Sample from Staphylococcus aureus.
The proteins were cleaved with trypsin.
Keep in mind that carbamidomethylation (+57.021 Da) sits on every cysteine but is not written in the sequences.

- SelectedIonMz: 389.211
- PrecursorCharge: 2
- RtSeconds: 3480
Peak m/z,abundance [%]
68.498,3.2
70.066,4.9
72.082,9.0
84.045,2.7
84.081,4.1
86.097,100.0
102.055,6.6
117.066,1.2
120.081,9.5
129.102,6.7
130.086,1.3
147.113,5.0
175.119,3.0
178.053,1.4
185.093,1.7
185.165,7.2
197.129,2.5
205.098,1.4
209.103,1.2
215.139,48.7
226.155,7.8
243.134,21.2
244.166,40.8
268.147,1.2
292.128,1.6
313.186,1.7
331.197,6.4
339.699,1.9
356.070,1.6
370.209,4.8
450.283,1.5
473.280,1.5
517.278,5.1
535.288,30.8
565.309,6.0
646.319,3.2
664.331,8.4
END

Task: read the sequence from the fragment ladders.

Neutral mass 776.407 Da (precursor m/z 389.211, 2+).

With water plus a proton (19.018) as the starting point, the y ladder from the C-terminus reads:
y1 147.113: +128.095 = K
y2 244.166: +97.053 = P
y3 331.197: +87.031 = S
y5 535.288: +204.091 = a gap, perhaps F + G
y6 664.331: +129.043 = E
From the end of the y ladder to the whole peptide (MH+): 113.08 = L/I

Partial sequence: LE[204.091]SPK. L stands for leucine or isoleucine, which have the same mass.

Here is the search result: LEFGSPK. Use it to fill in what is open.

Gap 204.091 -> FG (204.090)
Calculated mass 776.407 Da; observed 776.407 Da.

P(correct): 99%
Annotated peaks: 70.066 (P immonium); 84.045 (E-H2O immonium); 84.081 (K-NH3 immonium); 86.097 (L/I immonium); 102.055 (E immonium); 120.081 (F immonium); 129.102 (y1-H2O); 130.086 (y1-NH3); 147.113 (y1); 185.093 (internal-SP); 205.098 (internal-FG); 215.139 (a2); 226.155 (y2-H2O); 243.134 (b2); 244.166 (y2); 268.147 (y5++); 292.128 (internal-FGS); 313.186 (y3-H2O); 331.197 (y3); 370.209 (y4-H2O); 517.278 (y5-H2O); 535.288 (y5); 646.319 (y6-H2O); 664.331 (y6)